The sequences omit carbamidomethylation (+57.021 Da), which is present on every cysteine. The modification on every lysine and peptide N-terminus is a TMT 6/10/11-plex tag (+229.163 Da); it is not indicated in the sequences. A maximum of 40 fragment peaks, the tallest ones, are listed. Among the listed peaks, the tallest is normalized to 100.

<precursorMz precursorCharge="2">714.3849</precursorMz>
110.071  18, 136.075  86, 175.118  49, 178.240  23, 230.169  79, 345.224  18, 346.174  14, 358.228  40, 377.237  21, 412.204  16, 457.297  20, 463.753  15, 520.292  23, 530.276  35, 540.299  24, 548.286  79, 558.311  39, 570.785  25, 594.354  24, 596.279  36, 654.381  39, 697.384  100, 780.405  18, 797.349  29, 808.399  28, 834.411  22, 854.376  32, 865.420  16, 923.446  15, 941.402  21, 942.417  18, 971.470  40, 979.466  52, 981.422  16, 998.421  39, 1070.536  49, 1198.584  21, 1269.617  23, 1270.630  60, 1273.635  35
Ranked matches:
- QVHSCLEGLR, confident, 99%
Formula: C57[13C]4H103N18[15N]O18S
Theoretical neutral mass: 1426.7554 Da
Bond coverage: 6 of 9
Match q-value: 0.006
Source protein: Coiled-coil domain containing 51 (CCDC51, A0ABI8ALV5)
Protein positions: 332-341
Peak labels: [(230.169, "intact tag"), (175.118, "y1"), (1070.536, "y9"), (358.228, "b1"), (971.470, "y8"), (570.785, "b8(2+)"), (594.354, "b3"), (834.411, "y7"), (457.297, "b2"), (345.224, "y3"), (110.071, "immonium H"), (412.204, "b5-H2O(2+)")]

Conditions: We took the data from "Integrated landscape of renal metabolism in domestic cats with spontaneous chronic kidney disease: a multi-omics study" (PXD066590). This sample is of Felis catus origin. Recorded for this sample: material: kidney cortex. Digestion was done with trypsin. Data were collected on Orbitrap Fusion Lumos.